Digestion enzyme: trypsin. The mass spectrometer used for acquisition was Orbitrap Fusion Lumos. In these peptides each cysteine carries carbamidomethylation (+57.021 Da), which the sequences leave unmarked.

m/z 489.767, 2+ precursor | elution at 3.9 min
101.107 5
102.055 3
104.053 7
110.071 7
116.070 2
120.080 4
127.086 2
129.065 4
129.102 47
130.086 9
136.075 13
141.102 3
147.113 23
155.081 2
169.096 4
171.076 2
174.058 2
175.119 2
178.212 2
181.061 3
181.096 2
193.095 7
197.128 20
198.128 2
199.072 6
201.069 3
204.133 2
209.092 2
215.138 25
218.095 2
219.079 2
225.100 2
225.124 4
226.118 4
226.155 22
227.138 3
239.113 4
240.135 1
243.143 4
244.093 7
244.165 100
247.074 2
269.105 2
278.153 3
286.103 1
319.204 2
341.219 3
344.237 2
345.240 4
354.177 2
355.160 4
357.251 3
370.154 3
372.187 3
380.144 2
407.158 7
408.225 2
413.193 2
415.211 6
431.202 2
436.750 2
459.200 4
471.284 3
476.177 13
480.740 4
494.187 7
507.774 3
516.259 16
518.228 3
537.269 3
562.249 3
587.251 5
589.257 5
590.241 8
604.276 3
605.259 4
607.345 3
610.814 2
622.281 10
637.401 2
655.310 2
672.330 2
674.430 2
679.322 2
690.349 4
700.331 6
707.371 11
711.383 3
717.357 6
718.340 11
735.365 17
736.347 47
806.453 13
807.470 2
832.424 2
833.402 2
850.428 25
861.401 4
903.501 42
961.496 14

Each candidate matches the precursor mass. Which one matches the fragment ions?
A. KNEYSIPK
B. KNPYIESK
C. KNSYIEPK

Answer: A
Totals of matched b and y ions: 10 for A, 4 for B and 6 for C.

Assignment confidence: firm
Explained peaks:
mz,ion
101.11,a1
102.06,E immonium
129.10,y1-H2O
130.09,y1-NH3
136.08,Y immonium
147.11,y1
226.12,b2-NH3
226.16,y2-H2O
227.14,y2-NH3
243.14,b2
244.17,y2
354.18,b3-H2O
355.16,b3-NH3
357.25,y3
372.19,b3
380.14,EYS internal
407.16,NEY internal
494.19,NEYS internal
518.23,b4-NH3
604.28,b5-H2O
605.26,b5-NH3
607.35,y5
622.28,b5
707.37,a6
717.36,b6-H2O
718.34,b6-NH3
735.37,b6
832.42,b7
833.40,y7-NH3
850.43,y7